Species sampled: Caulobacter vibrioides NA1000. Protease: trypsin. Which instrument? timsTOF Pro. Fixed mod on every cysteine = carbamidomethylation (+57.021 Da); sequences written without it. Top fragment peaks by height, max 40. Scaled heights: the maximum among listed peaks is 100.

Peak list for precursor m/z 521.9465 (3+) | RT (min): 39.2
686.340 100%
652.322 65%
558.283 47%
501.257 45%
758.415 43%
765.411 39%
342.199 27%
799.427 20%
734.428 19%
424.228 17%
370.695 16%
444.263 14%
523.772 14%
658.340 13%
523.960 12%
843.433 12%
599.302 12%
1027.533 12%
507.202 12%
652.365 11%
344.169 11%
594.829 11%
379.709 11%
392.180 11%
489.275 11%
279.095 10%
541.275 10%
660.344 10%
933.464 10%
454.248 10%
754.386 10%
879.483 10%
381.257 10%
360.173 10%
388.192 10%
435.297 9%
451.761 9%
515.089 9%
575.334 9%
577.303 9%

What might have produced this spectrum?
RACLGQLIDLYNK (confidence 0.99)

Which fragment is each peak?
652.322 -> y5 | 765.411 -> y6 | 501.257 -> b4 | 558.283 -> b5 | 686.340 -> b6 | 799.427 -> b7 | 1027.533 -> b9 | 523.772 -> y9-NH3(2+) | 660.344 -> y11-NH3(2+) | 658.340 -> a6 | 342.199 -> int. LID | 392.180 -> int. DLY

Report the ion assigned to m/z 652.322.
At m/z 652.322: y5, corresponding to the last 5 residues (DLYNK), charge 1+.

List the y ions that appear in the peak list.
y5 and y6.

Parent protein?
UTP--glucose-1-phosphate uridylyltransferase (CCNA_03752, A0A0H3CCD6), residues 147 to 159.

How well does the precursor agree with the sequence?
The theoretical m/z is 521.9486, which gives an error of -4.0 ppm.